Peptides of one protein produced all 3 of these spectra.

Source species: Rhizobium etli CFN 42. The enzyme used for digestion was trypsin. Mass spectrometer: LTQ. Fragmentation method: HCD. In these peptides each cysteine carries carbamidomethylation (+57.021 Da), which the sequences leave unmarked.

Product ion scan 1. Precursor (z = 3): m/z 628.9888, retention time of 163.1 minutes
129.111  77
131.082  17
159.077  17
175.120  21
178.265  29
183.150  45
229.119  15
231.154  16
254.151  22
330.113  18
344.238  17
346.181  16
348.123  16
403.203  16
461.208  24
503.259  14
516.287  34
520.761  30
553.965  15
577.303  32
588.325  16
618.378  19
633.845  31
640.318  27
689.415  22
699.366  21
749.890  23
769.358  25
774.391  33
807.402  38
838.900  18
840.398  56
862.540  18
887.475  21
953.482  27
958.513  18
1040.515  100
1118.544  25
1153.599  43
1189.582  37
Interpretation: GTIDTMLISLAEHAQER
Estimated confidence: almost certain
Annotated peaks:
ion	m/z
y9	1040.515
y7	840.398
y10	1153.599
y14^2	807.402
y10^2	577.303
y11^2	633.845
y9^2	520.761
y8	953.482
y5	640.318
y6	769.358
int IDTM	461.208
y13^2	749.890
b3-H2O	254.151
y12^2	699.366
y1	175.120
int DTM-H2O	330.113
b2	159.077
a2	131.082
int DTM	348.123
int TML	346.181
int ID	229.119
y4	503.259

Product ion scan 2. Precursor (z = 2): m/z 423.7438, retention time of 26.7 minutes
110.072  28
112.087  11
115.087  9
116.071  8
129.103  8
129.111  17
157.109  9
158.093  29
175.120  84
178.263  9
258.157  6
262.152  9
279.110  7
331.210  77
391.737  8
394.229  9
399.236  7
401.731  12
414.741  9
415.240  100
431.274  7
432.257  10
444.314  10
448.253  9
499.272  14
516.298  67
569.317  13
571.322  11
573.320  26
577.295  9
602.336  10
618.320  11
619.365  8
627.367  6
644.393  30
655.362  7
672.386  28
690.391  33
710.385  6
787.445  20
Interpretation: RLETATR
Estimated confidence: almost certain
Annotated peaks:
ion	m/z
y1	175.120
y1-NH3	158.093
b5	571.322
immonium R-NH3	112.087
y1-H2O	157.109
y5	577.295
p-H2O^2	414.741
y4	448.253
b3	399.236
y2-H2O	258.157

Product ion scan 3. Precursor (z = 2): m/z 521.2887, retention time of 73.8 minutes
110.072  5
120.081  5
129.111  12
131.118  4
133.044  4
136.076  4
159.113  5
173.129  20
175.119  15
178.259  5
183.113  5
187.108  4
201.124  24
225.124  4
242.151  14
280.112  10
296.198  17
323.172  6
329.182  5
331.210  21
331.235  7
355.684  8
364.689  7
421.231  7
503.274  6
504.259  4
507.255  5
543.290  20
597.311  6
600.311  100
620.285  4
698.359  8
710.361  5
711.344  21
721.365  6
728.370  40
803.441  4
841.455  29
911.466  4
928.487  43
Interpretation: ISLQGPDGVR
Estimated confidence: almost certain
Annotated peaks:
ion	m/z
y6	600.311
y9	928.487
y7	728.370
y8	841.455
b2	201.124
y7-NH3	711.344
y3	331.210
a2	173.129
y5	543.290
b3-H2O	296.198
y1	175.119
int LQ	242.151
y7-H2O^2	355.684
y8^2	421.231
y7^2	364.689
int SLQ	329.182
y7-H2O	710.361
b2-H2O	183.113
y9-NH3	911.466

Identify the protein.
Blue-light-activated histidine kinase (cheRf, Q2JZL7).

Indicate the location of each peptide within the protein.
GTIDTMLISLAEHAQER (125-141), RLETATR (488-494), ISLQGPDGVR (1196-1205).

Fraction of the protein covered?
34 of the 1324 residues, or 3%.